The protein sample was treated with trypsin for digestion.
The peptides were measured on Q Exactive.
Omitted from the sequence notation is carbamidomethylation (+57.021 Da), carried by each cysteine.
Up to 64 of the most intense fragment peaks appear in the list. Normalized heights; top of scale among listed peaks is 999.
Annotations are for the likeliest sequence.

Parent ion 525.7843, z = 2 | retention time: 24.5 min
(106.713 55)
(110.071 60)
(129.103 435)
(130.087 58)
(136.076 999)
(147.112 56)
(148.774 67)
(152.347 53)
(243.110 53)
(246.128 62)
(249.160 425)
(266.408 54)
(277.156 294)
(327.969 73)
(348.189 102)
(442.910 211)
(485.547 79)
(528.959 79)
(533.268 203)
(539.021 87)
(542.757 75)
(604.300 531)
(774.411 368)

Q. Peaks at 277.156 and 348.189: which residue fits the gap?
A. The gap amounts to 71.033; the matching residue is alanine (A) at residue mass 71.037.

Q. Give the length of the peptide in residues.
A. 10 amino acid residues.

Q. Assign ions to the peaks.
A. y1-H2O (129.10) | y1-NH3 (130.09) | immonium Y (136.08) | y1 (147.11) | internal-NQ (243.11) | a2 (249.16) | b2 (277.16) | b3 (348.19) | y5 (533.27) | y6 (604.30) | y8 (774.41)

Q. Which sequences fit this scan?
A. IYAVAGNQSK - confident

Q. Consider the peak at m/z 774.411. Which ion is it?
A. The peak at m/z 774.411 comes from y8, that is, the last 8 residues (AVAGNQSK), charge 1+.